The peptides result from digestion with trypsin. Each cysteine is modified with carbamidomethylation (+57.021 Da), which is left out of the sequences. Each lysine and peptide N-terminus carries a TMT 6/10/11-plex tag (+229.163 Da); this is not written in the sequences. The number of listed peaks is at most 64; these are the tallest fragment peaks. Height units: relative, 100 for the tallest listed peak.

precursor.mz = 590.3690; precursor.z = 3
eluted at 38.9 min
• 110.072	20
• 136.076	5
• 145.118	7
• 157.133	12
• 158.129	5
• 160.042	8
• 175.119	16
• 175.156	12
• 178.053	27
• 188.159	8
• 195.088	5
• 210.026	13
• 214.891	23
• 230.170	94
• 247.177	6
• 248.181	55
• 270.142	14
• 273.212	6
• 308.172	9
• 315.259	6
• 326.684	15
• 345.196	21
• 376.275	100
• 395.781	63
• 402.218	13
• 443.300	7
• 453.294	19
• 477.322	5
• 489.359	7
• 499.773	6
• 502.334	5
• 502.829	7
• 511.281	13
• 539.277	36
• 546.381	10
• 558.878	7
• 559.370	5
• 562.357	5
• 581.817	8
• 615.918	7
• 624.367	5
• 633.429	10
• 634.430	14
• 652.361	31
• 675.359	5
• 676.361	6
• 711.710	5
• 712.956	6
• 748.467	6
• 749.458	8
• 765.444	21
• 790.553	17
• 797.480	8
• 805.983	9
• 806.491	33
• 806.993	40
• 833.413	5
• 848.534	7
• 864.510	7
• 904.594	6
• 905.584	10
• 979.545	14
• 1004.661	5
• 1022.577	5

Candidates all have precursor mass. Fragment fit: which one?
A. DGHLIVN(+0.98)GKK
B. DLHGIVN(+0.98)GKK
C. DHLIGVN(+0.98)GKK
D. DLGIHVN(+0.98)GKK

The answer is DGHLIVN(+0.98)GKK, option A.

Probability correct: 0.99
Fragment assignments: 376.275 y1; 790.553 y3; 395.781 y3 2+; 905.584 y4; 453.294 y4 2+; 502.829 y5 2+; 559.370 y6 2+; 615.918 y7 2+; 712.956 y9 2+; 345.196 b1; 402.218 b2; 539.277 b3; 270.142 b3 2+; 652.361 b4; 326.684 b4 2+; 765.444 b5; 864.510 b6; 979.545 b7; 511.281 a3; 624.367 a4; 195.088 internal GH; 308.172 internal GHL; 110.072 Imm-H; 230.170 whole tag